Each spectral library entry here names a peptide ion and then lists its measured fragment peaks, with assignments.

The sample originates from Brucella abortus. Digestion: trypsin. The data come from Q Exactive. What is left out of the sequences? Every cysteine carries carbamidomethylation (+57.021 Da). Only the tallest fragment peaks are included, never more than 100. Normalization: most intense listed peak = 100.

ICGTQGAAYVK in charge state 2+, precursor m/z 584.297
1054.50 35.4 <y(10)+>
1036.48 4.2 <y(10)-H2O+>
955.53 11.4
894.47 100.0 <y(9)+>
884.48 3.3
877.44 3.9 <y(9)-NH3+>
876.45 10.8 <y(9)-H2O+>
864.31 3.5
837.45 21.2 <y(8)+>
791.31 4.5
761.26 12.5
736.41 17.1 <y(7)+>
730.36 3.7
719.38 18.8 <y(7)-NH3+>
718.39 3.1
690.22 4.9
649.29 4.4
631.29 5.6
628.25 3.9
608.34 47.6 <y(6)+>
551.32 5.4 <y(5)+>
527.76 4.6 <y(10)++>
518.75 15.5 <y(10)-H2O++>
510.73 4.4
510.24 3.1
486.23 3.6
480.28 22.2 <y(4)+>
474.20 5.9
468.22 4.5
451.19 3.0
447.17 3.2 <internal CGTQ>
446.20 3.8
409.25 20.9 <y(3)+>
363.17 5.8 <internal GAAY>
343.23 4.0
331.15 3.4 <b(3)+>
319.11 13.4 <internal CGT>
311.14 5.3
301.10 4.7 <internal CGT-H2O>
274.12 33.4 <b(2)+>
257.10 16.2
255.15 4.1
246.16 35.8
240.14 10.0
235.11 2.9 <internal AY>
218.06 13.4 <internal CG>
214.12 3.2
211.53 12.7
200.10 2.9 <internal GAA>
190.07 2.8 <internal CG-CO>
186.12 4.4
183.11 3.6
157.13 13.5
147.11 29.2 <y(1)+>
136.08 16.2 <imm(Y)>
133.04 10.2 <imm(C(cam))>
131.12 57.6
130.09 14.1 <y(1)-NH3+>
129.10 15.9 <y(1)-H2O+>
127.05 3.7
Match confidence: 99%